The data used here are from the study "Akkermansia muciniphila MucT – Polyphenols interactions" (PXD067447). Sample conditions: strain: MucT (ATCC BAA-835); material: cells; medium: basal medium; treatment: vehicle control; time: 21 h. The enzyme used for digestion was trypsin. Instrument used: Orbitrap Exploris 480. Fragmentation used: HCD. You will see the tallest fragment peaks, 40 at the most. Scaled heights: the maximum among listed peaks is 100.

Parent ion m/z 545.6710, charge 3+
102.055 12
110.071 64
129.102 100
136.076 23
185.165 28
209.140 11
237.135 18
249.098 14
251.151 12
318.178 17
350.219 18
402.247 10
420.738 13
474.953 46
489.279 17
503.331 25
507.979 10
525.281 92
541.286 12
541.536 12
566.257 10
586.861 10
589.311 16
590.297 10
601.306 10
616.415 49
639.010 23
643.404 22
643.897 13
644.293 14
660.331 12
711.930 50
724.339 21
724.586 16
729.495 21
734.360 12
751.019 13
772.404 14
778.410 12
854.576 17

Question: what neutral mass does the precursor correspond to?
From (m/z − 1.00728) × 3 we get 1633.991 Da.

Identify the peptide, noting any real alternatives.
IVHLEADKLISRLK (confidence 99%)

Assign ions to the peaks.
102.055 [imm. E]; 110.071 [imm. H]; 129.102 [y1-H2O]; 185.165 [a2]; 350.219 [b3]; 474.953 [y12³⁺]; 503.331 [y4]; 507.979 [y13³⁺]; 586.861 [y10²⁺]; 616.415 [y5]; 643.404 [y11²⁺]; 711.930 [y12²⁺]; 729.495 [y6]; 778.410 [b7]